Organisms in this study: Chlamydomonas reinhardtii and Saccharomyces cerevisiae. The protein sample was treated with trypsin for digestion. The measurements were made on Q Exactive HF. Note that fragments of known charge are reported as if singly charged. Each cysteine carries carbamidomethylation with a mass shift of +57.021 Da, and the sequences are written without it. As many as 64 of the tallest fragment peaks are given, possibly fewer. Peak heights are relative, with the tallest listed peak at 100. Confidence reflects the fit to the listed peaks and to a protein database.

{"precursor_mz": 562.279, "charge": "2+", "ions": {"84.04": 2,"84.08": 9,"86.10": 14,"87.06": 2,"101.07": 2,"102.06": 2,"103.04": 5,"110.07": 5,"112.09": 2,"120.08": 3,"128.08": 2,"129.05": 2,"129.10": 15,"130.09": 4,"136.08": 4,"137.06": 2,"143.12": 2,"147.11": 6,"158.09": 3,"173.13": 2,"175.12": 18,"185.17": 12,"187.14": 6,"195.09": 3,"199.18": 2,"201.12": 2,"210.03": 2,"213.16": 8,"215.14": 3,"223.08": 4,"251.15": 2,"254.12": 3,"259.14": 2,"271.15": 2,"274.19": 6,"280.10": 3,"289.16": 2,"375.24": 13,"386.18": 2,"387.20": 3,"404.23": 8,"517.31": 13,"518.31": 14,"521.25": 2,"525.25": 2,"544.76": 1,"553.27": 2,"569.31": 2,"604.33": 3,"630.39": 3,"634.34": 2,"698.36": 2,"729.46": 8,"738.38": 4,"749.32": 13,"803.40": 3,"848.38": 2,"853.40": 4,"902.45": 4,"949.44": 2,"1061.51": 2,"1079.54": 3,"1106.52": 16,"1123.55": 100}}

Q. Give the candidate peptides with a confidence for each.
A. NRDFTDVTR
ID confidence: very strong
Also possible: nothing close

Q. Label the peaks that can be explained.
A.
a1: 87.06
imm(R-NH3): 112.09
imm(F): 120.08
y1-NH3: 158.09
y1: 175.12
b2-NH3: 254.12
y2-NH3: 259.14
b2: 271.15
y3: 375.24
b3: 386.18
prec-H2O²⁺: 553.27
y6: 738.38
b6: 749.32
b7: 848.38
y7: 853.40
b8: 949.44
prec: 1123.55